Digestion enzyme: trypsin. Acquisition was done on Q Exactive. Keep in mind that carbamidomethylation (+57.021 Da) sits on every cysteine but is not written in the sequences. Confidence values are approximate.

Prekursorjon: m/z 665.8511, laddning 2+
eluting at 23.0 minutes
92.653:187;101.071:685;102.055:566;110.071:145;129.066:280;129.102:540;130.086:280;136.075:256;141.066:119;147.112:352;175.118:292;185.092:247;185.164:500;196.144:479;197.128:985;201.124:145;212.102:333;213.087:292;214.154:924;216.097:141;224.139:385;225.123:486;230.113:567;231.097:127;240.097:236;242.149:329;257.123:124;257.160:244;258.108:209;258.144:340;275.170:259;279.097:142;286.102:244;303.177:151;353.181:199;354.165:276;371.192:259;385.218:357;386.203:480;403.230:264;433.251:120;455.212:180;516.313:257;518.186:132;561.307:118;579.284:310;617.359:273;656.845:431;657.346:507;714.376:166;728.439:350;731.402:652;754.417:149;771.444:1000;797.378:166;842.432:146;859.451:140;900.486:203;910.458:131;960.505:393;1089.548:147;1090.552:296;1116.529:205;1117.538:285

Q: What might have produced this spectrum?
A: QLETQNTLQQK
Certainty: very high, 99%

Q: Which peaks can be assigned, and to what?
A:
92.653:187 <unassigned>;101.071:685 <a1>;102.055:566 <Imm-E>;110.071:145 <unassigned>;129.066:280 <unassigned>;129.102:540 <y1-H2O>;130.086:280 <y1-NH3>;136.075:256 <unassigned>;141.066:119 <unassigned>;147.112:352 <y1>;175.118:292 <unassigned>;185.092:247 <unassigned>;185.164:500 <unassigned>;196.144:479 <unassigned>;197.128:985 <unassigned>;201.124:145 <unassigned>;212.102:333 <int TQ-H2O>;213.087:292 <int ET-H2O>;214.154:924 <a2>;216.097:141 <int NT>;224.139:385 <b2-H2O>;225.123:486 <b2-NH3>;230.113:567 <int TQ>;231.097:127 <int ET>;240.097:236 <unassigned>;242.149:329 <b2>;257.123:124 <int QQ>;257.160:244 <y2-H2O>;258.108:209 <unassigned>;258.144:340 <y2-NH3>;275.170:259 <y2>;279.097:142 <unassigned>;286.102:244 <unassigned>;303.177:151 <unassigned>;353.181:199 <b3-H2O>;354.165:276 <b3-NH3>;371.192:259 <b3>;385.218:357 <y3-H2O>;386.203:480 <y3-NH3>;403.230:264 <y3>;433.251:120 <unassigned>;455.212:180 <b4-NH3>;516.313:257 <y4>;518.186:132 <unassigned>;561.307:118 <unassigned>;579.284:310 <unassigned>;617.359:273 <y5>;656.845:431 <p-H2O 2+>;657.346:507 <p-H2O 2+ 13C>;714.376:166 <y6-NH3>;728.439:350 <unassigned>;731.402:652 <y6>;754.417:149 <unassigned>;771.444:1000 <unassigned>;797.378:166 <b7-H2O>;842.432:146 <y7-NH3>;859.451:140 <y7>;900.486:203 <unassigned>;910.458:131 <b8-H2O>;960.505:393 <y8>;1089.548:147 <y9>;1090.552:296 <unassigned>;1116.529:205 <unassigned>;1117.538:285 <unassigned>

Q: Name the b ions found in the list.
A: b2 and b3.

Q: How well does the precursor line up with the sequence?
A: From the calculated m/z, 665.8517, an error of -0.9 ppm follows.